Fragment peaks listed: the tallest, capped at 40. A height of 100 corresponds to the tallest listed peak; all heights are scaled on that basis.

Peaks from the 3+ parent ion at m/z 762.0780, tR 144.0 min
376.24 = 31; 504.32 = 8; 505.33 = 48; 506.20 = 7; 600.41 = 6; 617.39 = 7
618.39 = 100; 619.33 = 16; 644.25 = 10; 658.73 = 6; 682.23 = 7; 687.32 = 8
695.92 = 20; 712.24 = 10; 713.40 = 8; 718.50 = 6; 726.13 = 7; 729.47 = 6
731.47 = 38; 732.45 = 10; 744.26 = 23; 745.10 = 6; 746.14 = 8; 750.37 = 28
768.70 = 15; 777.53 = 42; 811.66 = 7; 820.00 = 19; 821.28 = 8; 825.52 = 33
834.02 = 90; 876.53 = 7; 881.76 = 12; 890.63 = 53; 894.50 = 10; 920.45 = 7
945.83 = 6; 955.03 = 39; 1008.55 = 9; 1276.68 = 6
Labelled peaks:
* 618.39 = y3
* 834.02 = b14²⁺
* 890.63 = b15²⁺
* 505.33 = y2
* 777.53 = b13²⁺
* 731.47 = y4
* 376.24 = y1
* 695.92 = b12²⁺
* 619.33 = y3 13C
* 768.70 = b13-H2O²⁺ or b13-NH3²⁺
* 881.76 = b15-H2O²⁺ or b15-NH3²⁺
* 644.25 = b6
* 894.50 = y5
* 732.45 = y4 13C
* 1008.55 = y6
* 821.28 = y11²⁺
* 687.32 = b12-NH3²⁺ or b12-H2O²⁺
* 920.45 = b8
* 506.20 = y2 13C
* 876.53 = y5-H2O
* 600.41 = y3-H2O
* 1276.68 = b11
Candidate: YRGPGIFEDLQNYILEK(tmt)
Probability: 99%
Modifications: a TMT 6/10/11-plex tag on K17
Formula: C103[13C]4H163N24[15N]O30
Precursor mass error: +0.9 ppm
Protein: Thioredoxin-related transmembrane protein 4 (TMX4, Q9H1E5)
Position in protein: 122-138
Taxon: Homo sapiens
Neutral mass: 2283.212 Da

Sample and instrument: The sample material stems from Homo sapiens. Conditions of this sample: strain: SH-SY5Y; material: cell lysate; extract: streptavidin enrichment of probe-labelled proteins. Peptides were generated by digestion with trypsin. Acquisition details: instrument Orbitrap Fusion Lumos, fragmentation CID. Fragments were measured at unit resolution, so match them within 0.5 m/z.